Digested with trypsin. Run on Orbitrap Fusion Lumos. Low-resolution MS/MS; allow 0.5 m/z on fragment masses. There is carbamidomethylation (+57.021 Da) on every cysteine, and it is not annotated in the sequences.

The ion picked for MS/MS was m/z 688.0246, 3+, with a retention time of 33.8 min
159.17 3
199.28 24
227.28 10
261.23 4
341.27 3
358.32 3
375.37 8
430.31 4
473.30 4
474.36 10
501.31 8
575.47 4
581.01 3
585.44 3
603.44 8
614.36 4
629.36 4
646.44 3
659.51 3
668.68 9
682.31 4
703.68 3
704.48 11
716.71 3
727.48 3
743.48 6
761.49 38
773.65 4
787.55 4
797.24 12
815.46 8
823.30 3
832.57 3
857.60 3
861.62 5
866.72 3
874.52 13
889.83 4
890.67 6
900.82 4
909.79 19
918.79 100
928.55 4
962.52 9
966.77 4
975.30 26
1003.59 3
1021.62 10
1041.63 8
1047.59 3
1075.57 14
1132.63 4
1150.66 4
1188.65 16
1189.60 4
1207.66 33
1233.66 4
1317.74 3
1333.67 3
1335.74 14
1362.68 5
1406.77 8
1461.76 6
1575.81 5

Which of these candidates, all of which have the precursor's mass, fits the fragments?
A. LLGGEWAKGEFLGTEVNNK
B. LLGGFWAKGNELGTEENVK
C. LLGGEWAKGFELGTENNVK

A = LLGGEWAKGEFLGTEVNNK.

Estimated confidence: confident
Peak labels: 159.17 immonium W, 199.28 a(2), 227.28 b(2), 261.23 y(2), 341.27 b(4), 358.32 y(3)-NH3, 375.37 y(3), 474.36 y(4), 585.44 y(5)-H2O, 603.44 y(5), 659.51 y(12)-H2O^2, 668.68 y(12)^2, 704.48 y(6), 727.48 b(7), 743.48 y(7)-H2O, 761.49 y(7), 797.24 y(14)^2, 857.60 y(8)-NH3, 861.62 y(15)^2, 874.52 y(8), 909.79 y(17)-H2O^2, 918.79 y(17)^2, 975.30 y(18)^2, 1003.59 y(9)-H2O, 1021.62 y(9), 1041.63 b(10), 1132.63 y(10)-H2O, 1150.66 y(10), 1188.65 b(11), 1189.60 b(11) iso1, 1207.66 y(11), 1317.74 y(12)-H2O, 1335.74 y(12), 1406.77 y(13)